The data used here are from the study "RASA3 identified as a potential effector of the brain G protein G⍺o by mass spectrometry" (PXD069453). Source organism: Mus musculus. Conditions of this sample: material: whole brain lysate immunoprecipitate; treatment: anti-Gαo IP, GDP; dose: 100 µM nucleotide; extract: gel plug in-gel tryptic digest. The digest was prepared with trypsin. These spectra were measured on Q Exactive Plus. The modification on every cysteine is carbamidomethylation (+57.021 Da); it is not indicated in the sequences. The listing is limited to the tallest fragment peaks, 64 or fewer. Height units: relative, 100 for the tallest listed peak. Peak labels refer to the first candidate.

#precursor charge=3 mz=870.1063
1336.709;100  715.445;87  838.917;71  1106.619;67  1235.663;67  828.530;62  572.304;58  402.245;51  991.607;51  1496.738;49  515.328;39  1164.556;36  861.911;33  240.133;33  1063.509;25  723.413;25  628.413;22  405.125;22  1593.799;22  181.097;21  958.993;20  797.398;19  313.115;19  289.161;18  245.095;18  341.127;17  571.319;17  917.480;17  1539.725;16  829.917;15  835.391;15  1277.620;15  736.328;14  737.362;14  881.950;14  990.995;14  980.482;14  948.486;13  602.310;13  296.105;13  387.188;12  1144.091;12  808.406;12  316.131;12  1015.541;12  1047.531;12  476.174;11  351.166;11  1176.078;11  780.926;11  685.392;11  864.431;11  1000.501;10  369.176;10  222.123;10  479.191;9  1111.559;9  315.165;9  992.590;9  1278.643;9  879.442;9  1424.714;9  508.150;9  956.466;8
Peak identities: 723.413 -> y13(2+); 780.926 -> y14(2+); 881.950 -> y16(2+); 917.480 -> y17(2+); 990.995 -> y18(2+); 1047.531 -> y19(2+); 1111.559 -> y20(2+); 1176.078 -> y21(2+); 387.188 -> b3; 829.917 -> y15-NH3(2+); 958.993 -> y18-CH4SO(2+); 1015.541 -> y19-CH4SO(2+); 1144.091 -> y21-CH4SO(2+); 240.133 -> b2-H2O; 369.176 -> b3-H2O; 864.431 -> precursor-NH3(3+)
Leading candidate: EKEQLM[Oxidation]ASDDFGRDLASVQALLR
ID confidence: high
Modifications: oxidation on M6
Precursor mass error: +0.3 ppm
Share of listed intensity explained: 16%
Bonds covered: 8 of 22
Order not shown by the fragments: E1-K2, S8-D9, F11-R23